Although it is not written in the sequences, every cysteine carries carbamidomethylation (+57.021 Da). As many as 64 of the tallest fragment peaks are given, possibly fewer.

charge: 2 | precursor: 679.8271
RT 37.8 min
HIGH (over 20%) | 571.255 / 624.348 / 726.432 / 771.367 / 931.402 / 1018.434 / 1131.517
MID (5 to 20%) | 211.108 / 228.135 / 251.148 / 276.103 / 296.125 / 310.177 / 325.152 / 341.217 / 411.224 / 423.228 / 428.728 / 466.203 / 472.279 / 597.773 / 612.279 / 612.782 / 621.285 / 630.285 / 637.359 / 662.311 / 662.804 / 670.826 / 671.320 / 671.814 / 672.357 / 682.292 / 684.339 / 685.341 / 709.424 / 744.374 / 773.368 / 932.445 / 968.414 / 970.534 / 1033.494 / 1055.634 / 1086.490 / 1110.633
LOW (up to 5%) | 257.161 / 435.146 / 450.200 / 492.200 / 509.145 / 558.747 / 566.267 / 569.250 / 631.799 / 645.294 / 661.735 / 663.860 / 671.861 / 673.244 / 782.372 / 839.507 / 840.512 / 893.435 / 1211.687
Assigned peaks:
1131.517,y9
1018.434,y8
771.367,y6
931.402,y7
571.255,y4
621.285,y10-H2O++
466.203,y7++
630.285,y10++
341.217,b3
228.135,b2
671.320,precursor-NH3++
310.177,y2
670.826,precursor-H2O++
411.224,y3
211.108,b2-NH3
684.339,y5
566.267,y9++
ID: VQLSCSLCTYK (confidence 99%)
Molecular formula: C57H95N15O19S2 | Precursor neutral mass: 1357.640 Da | Order not fixed by the main ion series: Y10-K11

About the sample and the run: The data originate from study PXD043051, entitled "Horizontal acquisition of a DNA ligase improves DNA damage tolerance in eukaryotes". This sample is of Adineta vaga origin. The sample: material: whole animal soluble protein extract. The protease here was trypsin. Note that the instrument was timsTOF Pro.